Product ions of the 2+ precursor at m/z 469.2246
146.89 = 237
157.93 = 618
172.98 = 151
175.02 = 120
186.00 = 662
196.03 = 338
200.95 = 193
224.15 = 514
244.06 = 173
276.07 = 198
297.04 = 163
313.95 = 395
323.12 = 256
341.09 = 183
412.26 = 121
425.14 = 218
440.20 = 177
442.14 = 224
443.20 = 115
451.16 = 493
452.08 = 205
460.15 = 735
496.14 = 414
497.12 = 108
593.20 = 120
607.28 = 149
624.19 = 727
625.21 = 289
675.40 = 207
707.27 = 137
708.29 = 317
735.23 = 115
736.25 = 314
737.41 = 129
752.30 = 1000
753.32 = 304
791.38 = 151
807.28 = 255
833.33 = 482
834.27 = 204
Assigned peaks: y1 146.89 | y2 276.07 | y4 496.14 | y5 624.19 | y6 752.30 | y7^2 412.26 | b2 186.00 | b3 313.95 | b4 442.14 | b7 791.38 | y6-NH3 735.23 | b3-NH3 297.04 | b4-NH3 425.14 | a2 157.93 | parent-H2O^2 460.15 | y4+i 497.12 | y5+i 625.21 | y6+i 753.32
Peptide candidates:
* NAQQGYEK (almost certain, 99%)
Modifications: none | Mass error: +4.8 ppm | Explained intensity: 56% | Protein match: Glycine betaine-binding protein YehZ (yehZ, P33362) | Taxon: Escherichia coli

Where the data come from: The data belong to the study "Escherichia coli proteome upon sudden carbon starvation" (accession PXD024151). The sample analysed here came from Escherichia coli. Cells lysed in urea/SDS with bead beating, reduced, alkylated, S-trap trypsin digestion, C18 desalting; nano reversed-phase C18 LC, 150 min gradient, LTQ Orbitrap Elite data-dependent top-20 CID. The sample: material: cells. Digestion enzyme: trypsin. Setup: LTQ Orbitrap Elite, CID. Fragment masses are of low resolution, good to about 0.5 m/z.